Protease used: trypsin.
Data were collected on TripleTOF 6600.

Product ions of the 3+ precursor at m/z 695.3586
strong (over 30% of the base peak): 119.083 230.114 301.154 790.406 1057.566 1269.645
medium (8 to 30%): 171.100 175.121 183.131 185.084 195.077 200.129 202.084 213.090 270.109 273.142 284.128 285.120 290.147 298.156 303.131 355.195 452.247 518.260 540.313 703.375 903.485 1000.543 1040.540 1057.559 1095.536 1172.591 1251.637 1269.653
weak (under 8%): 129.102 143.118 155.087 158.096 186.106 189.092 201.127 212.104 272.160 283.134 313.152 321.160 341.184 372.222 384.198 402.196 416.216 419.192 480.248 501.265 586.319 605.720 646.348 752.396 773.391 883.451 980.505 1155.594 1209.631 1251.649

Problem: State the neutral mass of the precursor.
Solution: 2083.054 Da, where the mass equals 3 times (m/z − 1.00728).

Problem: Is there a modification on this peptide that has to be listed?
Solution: None.

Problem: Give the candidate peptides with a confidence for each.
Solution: TQAVTSNIPDGPLSGKVEDR [99%]

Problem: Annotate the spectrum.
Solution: 175.121 [y1]; 290.147 [y2]; 419.192 [y3]; 518.260 [y4]; 646.348 [y5]; 703.375 [y6]; 790.406 [y7]; 903.485 [y8]; 452.247 [y8²⁺]; 1000.543 [y9]; 1057.566 [y10]; 1172.591 [y11]; 1269.645 [y12]; 230.114 [b2]; 301.154 [b3]; 501.265 [b5]; 773.391 [y7-NH3]; 1040.540 [y10-NH3]; 1251.637 [y12-H2O]; 883.451 [y17-H2O²⁺]; 212.104 [b2-H2O]; 213.090 [b2-NH3]; 284.128 [b3-NH3]; 202.084 [internal SN]; 270.109 [internal PDG]; 272.160 [internal AVT]; 285.120 [internal TSN-H2O]; 303.131 [internal TSN]; 372.222 [internal SGKV]; 402.196 [internal VTSN]; 416.216 [internal TSNI]; 480.248 [internal PDGPL]

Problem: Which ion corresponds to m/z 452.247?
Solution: Peak at m/z 452.247, assigned y8²⁺: the last 8 residues (LSGKVEDR), charge 2+.

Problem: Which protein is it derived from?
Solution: Inositol-3-phosphate synthase (ino-1, Q8NLE6), residues 243 to 262.